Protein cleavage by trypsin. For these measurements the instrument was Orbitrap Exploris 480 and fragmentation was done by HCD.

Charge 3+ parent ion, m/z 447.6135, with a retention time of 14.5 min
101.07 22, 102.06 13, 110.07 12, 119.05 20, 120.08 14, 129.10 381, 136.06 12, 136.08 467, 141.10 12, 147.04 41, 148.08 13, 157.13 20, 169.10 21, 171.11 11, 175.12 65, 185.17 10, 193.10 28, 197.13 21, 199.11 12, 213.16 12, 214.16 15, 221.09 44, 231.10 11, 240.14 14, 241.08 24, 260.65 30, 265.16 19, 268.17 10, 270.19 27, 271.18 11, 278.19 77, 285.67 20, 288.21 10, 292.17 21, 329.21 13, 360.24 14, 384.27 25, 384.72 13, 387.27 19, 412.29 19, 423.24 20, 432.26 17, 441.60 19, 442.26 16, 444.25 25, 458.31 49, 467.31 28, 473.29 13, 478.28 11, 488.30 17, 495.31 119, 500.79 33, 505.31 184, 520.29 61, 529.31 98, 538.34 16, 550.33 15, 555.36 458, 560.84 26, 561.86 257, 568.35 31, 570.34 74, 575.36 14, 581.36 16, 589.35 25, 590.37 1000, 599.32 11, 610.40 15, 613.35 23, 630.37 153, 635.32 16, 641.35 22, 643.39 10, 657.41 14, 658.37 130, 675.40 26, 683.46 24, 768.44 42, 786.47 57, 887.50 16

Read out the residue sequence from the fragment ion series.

Precursor (3+) at m/z 447.6135: neutral mass 1339.819 Da.

y series from the C-terminal end, starting value H2O + H+ (19.018):
y1 175.12: +156.10 = R
y2 288.21: +113.09 = L/I
y3 387.27: +99.06 = V
y4 458.31: +71.04 = A
y5 555.36: +97.05 = P
y6 683.46: +128.10 = K
From the last y ion to the whole peptide (MH+): 657.37 = a gap, not read here

Reading the b ions from the N-terminus, with a proton (1.007) as the start:
b2 270.19: +269.18 = possibly L/I + R (order not shown)
b4 495.31: +225.12 = possibly P + Q (order not shown)
b5 658.37: +163.06 = Y
b6 786.47: +128.10 = K

So far the sequence reads <269.18><225.12>YKPAVLR, with masses in place of the unread parts. Leu and Ile weigh the same, so both are written L.

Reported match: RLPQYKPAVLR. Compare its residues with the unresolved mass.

- RL: calculated 269.185, observed 269.18
- PQ: calculated 225.111, observed 225.12
Calculated mass 1339.809 Da; observed 1339.819 Da.

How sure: 0.99
Peak identities: 175.12 [y1]; 288.21 [y2]; 387.27 [y3]; 458.31 [y4]; 555.36 [y5]; 278.19 [y5^2]; 683.46 [y6]; 270.19 [b2]; 495.31 [b4]; 658.37 [b5]; 786.47 [b6]; 442.26 [b7^2]; 271.18 [y2-NH3]; 538.34 [y5-NH3]; 478.28 [b4-NH3]; 641.35 [b5-NH3]; 467.31 [a4]; 630.37 [a5]; 268.17 [internal PAV]; 101.07 [immonium Q]; 136.08 [immonium Y]